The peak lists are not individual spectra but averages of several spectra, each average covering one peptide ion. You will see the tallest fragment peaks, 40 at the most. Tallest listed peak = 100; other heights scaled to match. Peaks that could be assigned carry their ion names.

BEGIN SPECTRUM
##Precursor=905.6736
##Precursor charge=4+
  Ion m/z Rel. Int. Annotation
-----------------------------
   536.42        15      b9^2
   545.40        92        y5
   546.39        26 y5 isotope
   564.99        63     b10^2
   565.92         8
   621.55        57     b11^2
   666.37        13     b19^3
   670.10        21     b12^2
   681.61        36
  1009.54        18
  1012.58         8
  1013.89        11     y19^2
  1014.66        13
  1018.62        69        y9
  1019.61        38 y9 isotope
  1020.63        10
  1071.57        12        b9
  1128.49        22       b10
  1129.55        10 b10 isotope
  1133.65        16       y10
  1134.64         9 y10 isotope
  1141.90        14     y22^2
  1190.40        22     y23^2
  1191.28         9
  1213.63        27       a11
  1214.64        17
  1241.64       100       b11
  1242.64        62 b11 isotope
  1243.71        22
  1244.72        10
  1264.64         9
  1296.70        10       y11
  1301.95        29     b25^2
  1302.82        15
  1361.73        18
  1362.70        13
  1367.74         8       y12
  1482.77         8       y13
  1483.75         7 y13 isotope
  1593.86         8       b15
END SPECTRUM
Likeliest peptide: [+42.0106]-AAAHYDREDGLPPSAPPHAAADAYDPNYVPDSVK
How sure: strong
Next best: none
Elemental formula: C160H231N43O54 | Theoretical neutral mass: 3618.6652 Da | Residues the ladder does not order: A1-D9, P13-A15, P16-A19, P26-V29, P30-K34

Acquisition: Sample from Zea mays. These are HCD spectra. Fragment m/z values are accurate only to about 0.5.